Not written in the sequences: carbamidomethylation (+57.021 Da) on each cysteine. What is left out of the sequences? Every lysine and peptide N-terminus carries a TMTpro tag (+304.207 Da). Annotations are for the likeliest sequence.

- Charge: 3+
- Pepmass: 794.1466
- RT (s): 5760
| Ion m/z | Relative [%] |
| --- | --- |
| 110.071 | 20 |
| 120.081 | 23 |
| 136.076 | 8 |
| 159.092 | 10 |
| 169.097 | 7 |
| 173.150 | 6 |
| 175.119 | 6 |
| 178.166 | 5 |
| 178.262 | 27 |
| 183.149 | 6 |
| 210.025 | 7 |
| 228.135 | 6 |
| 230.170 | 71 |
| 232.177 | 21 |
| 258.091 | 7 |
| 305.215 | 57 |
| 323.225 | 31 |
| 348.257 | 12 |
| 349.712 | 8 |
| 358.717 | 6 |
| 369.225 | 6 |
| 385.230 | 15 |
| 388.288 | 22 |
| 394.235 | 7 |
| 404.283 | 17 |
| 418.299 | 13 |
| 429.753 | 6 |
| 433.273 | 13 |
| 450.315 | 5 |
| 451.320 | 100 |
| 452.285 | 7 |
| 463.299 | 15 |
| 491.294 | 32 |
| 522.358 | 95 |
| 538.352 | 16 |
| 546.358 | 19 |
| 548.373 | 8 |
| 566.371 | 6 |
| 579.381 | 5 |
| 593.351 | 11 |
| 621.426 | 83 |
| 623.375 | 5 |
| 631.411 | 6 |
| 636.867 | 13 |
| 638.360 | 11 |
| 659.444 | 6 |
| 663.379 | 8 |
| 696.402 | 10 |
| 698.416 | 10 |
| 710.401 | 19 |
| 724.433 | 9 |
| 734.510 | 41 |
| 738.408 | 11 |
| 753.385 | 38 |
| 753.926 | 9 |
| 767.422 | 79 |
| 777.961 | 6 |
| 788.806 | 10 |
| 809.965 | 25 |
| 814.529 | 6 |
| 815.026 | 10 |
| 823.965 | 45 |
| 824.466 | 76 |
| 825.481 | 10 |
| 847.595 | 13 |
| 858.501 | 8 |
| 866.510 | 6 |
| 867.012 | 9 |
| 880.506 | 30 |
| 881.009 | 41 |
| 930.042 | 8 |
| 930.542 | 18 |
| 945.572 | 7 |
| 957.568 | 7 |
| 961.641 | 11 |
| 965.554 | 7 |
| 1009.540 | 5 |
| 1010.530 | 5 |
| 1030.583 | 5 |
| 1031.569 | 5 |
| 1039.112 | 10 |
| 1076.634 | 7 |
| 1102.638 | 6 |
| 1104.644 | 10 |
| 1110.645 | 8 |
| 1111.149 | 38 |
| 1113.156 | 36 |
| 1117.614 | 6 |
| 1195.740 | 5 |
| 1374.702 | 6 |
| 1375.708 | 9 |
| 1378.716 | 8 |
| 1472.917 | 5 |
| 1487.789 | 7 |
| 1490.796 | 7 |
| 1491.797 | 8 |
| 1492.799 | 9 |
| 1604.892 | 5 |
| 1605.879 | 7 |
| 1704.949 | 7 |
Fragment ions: 120.08 -> immonium F; 159.09 -> immonium W; 228.14 -> internal NL; 305.22 -> intact tag; 451.32 -> y1; 463.30 -> a1; 491.29 -> b1; 522.36 -> y2; 593.35 -> b4++; 621.43 -> y3; 636.87 -> b5++; 638.36 -> b2; 710.40 -> b6++; 734.51 -> y4; 753.39 -> b3; 767.42 -> b7++; 814.53 -> y9++; 815.03 -> y9++ M+1; 823.97 -> b8++; 824.47 -> b8++ M+1; 847.60 -> y5; 880.51 -> b9++; 881.01 -> b9++ M+1; 930.04 -> b10++; 945.57 -> y11++; 961.64 -> y6; 965.55 -> b11++; 1195.74 -> y8
Likeliest peptide: WFDKSFNLIVAK (prob. 99%)
Modifications: only the fixed ones
Calculated mass: 2379.4136 Da
Mass error: +1.8 ppm
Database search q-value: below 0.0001
Order taken from the database: none
Looks chimeric with: VPAGSAAVFPCMASGYPTPAITWSK (4+, m/z 794.42): 538.35 -> y2; 724.43 -> y3; 825.48 -> y4; 858.50 -> b7; 957.57 -> b8; 1104.64 -> b9

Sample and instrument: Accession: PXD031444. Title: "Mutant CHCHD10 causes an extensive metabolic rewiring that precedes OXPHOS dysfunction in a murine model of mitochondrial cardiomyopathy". The analysed material came from Mus musculus. Recorded for this sample: material: heart. Digested with trypsin. Fragmentation: HCD; instrument: Orbitrap Fusion Lumos.